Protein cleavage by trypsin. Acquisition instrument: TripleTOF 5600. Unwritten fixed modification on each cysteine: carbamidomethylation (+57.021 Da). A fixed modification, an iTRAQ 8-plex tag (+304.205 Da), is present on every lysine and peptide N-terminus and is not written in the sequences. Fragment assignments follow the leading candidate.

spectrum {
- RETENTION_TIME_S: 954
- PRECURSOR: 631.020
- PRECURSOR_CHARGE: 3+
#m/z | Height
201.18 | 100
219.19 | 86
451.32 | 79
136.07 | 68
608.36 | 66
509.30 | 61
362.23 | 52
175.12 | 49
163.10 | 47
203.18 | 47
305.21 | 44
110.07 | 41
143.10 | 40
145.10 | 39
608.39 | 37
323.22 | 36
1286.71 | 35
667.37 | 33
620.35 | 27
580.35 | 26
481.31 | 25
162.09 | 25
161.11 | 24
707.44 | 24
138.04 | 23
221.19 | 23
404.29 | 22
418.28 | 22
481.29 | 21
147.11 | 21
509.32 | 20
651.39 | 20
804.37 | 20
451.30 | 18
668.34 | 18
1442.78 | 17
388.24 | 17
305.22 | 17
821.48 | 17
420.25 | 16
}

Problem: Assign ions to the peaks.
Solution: 451.32 -> y1, 136.07 -> immonium Y, 608.36 -> b3, 509.30 -> b2, 362.23 -> b1, 305.21 -> cleaved tag, 580.35 -> y2, 481.31 -> a2, 707.44 -> b4, 651.39 -> y3, 821.48 -> b5

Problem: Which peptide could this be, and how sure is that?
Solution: GFVVNQAGYAEK
Assignment confidence: 99%